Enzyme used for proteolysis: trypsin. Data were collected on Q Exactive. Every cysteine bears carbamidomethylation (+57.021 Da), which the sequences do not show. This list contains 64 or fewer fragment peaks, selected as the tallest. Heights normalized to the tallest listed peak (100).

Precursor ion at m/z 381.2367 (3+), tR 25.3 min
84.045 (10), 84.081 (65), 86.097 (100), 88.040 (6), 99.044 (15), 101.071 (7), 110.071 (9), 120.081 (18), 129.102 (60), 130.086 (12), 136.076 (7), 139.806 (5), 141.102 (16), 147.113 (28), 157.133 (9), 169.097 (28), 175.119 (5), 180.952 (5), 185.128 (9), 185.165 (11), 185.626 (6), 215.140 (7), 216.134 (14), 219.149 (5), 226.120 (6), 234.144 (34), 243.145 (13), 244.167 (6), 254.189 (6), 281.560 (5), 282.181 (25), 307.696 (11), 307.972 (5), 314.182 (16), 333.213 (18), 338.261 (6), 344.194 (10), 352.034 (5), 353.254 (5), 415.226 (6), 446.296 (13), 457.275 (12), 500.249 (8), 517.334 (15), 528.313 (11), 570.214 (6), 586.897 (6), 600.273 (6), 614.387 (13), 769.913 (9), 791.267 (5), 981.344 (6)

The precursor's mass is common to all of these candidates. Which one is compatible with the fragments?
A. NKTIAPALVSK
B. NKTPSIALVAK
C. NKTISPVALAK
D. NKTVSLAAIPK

It's A: NKTIAPALVSK.

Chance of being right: 99%
Annotation: immonium L/I (86.097); immonium K-NH3 (84.081); y1-H2O (129.102); y2 (234.144); int AP (169.097); y1 (147.113); int IAP (282.181); y3 (333.213); int AP-CO (141.102); y5 (517.334); y2-H2O (216.134); y6 (614.387); b2 (243.145); y4 (446.296); y1-NH3 (130.086); b4 (457.275); b5 (528.313); y6²⁺ (307.696); b3 (344.194); int IA (185.128); int IA-CO (157.133); y4-NH3²⁺ (215.140); b2-NH3 (226.120)